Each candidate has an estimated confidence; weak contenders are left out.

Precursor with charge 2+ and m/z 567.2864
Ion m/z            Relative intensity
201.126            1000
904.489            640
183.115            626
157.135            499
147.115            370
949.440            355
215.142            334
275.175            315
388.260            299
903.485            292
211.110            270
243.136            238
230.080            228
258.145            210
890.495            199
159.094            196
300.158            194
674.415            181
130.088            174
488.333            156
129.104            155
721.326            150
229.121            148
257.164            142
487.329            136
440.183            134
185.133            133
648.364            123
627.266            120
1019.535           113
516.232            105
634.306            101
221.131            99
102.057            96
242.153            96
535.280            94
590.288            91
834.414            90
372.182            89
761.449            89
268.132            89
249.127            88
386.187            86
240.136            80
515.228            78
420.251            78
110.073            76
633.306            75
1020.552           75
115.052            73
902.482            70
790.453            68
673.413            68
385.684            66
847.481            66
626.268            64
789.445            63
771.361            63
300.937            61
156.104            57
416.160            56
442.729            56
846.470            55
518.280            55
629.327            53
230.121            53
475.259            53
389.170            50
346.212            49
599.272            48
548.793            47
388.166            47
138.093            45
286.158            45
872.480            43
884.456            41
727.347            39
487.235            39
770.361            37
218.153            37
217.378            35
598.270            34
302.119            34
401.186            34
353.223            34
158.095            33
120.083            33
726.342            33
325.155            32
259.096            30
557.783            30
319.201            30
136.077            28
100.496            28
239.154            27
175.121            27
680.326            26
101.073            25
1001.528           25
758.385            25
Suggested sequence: AIDLMDEAGAK - 0.99
Modified residues: none
Theoretical neutral mass: 1132.5434 Da
Precursor error: +13.1 ppm
Explained intensity: 34%
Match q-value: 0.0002
Measured neutral mass: 1132.558 Da
Order not fixed by the main ion series: A1-I2
Fragment matches:
  102.06 Imm-E
  129.10 y1-H2O
  130.09 y1-NH3
  147.12 y1
  157.14 a2
  185.13 b2
  201.13 y2-NH3
  218.15 y2
  257.16 y3-H2O
  258.15 y3-NH3
  275.18 y3
  300.16 b3
  346.21 y4
  475.26 y5
  590.29 y6
  721.33 y7
  834.41 y8
  949.44 y9
Another precursor seems to contribute: IEELLDTTAK, 2+, precursor 566.82. Ions: b2 243.14, y3 319.20, b3 372.18, y4 420.25, y5 535.28, y6 648.36, y7 761.45, y8 890.50, y9 1019.54

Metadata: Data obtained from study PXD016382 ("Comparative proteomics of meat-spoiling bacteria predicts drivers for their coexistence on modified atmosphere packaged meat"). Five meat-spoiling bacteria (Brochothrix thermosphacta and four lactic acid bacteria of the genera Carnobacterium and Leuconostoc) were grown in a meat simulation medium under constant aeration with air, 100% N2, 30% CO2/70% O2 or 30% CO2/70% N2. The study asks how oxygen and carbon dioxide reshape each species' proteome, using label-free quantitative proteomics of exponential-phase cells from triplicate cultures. The sample: material: bacterial cells; medium: meat simulation medium; time: exponential growth phase. Protease used: trypsin. Tandem mass spectra were obtained on Q Exactive HF-X by means of HCD fragmentation.